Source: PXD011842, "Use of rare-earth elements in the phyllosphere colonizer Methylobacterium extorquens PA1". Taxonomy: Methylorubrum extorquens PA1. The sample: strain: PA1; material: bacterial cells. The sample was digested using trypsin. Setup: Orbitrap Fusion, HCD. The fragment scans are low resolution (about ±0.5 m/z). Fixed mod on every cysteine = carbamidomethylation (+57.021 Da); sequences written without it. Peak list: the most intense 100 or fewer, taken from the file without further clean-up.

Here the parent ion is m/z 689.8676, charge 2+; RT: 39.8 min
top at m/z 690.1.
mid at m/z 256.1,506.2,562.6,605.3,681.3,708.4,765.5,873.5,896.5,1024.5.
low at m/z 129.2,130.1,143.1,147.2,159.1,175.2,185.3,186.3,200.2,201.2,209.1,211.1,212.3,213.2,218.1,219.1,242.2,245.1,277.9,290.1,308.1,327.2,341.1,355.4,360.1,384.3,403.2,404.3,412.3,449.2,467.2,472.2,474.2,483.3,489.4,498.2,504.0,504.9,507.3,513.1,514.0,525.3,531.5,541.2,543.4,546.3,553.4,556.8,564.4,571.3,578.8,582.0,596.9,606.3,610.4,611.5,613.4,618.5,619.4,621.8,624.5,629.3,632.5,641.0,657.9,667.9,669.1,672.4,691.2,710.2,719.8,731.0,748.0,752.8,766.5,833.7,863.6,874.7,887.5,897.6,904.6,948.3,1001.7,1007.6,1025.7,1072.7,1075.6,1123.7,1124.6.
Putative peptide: AALVQMGPHAIDR
How sure: 99%
Not ruled out: none in contention
PTMs: none
Calculated mass: 1377.7187 Da
Precursor mass error: +1.4 ppm
Matched intensity: 24%
Bond coverage: 10 of 12
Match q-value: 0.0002
From protein: Chorismate synthase (aroC, A9W6U7)
Species: Methylorubrum extorquens
Residues the ladder does not order: P8-H9
Fragment assignments:
b2 143.1
y1 175.2
b3 256.1
y2 290.1
y3 403.2
y4 474.2
b5 483.3
y10++ 562.6
precursor-H2O++ 681.3
y6 708.4
y7 765.5
y7 isotope 766.5
b9-H2O 887.5
y8 896.5
y8 isotope 897.6
y9 1024.5
y9 isotope 1025.7
y10 1123.7
y10 isotope 1124.6